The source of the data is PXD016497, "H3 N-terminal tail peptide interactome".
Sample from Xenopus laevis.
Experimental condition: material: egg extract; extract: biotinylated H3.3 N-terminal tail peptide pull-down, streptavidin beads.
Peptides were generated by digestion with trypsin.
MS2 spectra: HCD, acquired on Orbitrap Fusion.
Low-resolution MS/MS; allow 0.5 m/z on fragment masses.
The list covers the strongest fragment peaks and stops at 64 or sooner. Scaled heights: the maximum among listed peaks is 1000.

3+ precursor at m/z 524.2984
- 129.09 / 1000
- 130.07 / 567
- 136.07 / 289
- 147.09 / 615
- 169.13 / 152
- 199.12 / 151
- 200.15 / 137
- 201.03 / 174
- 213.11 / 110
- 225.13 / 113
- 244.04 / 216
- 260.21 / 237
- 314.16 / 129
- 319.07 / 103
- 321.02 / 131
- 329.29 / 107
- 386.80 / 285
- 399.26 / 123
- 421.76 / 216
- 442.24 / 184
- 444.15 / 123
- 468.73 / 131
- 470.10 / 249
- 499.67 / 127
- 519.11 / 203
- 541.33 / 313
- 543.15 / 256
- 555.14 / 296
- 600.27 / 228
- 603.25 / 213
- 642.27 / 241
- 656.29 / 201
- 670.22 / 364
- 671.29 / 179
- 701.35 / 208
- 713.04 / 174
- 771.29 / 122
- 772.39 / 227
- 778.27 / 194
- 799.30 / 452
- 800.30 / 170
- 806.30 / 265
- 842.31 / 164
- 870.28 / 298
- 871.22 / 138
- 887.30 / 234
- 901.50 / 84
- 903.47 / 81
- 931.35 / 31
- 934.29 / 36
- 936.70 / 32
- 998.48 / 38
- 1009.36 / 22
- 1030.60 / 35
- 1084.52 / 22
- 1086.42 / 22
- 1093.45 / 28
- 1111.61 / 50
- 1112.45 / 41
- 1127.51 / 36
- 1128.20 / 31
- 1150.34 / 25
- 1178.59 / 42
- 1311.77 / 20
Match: ERLAAEEAKEALLK
Probability: 65%
Competing matches: RELAAEEAKEALLK (30%)
Fragment assignments, taking the likeliest candidate:
m/z 129.09: y(1)-H2O
m/z 147.09: y(1)
m/z 260.21: y(2)
m/z 386.80: y(7)++
m/z 399.26: b(3)
m/z 442.24: a(4) or y(8)-H2O++
m/z 444.15: y(4)
m/z 470.10: b(4)
m/z 499.67: b(9)++
m/z 541.33: b(5)
m/z 555.14: b(10)-H2O++ or y(5)-H2O
m/z 600.27: b(11)++
m/z 642.27: a(6)
m/z 656.29: b(12)++
m/z 670.22: b(6)
m/z 671.29: b(6) isotope
m/z 701.35: y(6)
m/z 713.04: b(13)++
m/z 772.39: y(7)
m/z 799.30: b(7)
m/z 800.30: b(7) isotope
m/z 870.28: b(8)
m/z 871.22: b(8) isotope
m/z 901.50: y(8)
m/z 998.48: b(9)
m/z 1030.60: y(9)
m/z 1084.52: y(10)-NH3
m/z 1127.51: b(10)
m/z 1311.77: b(12)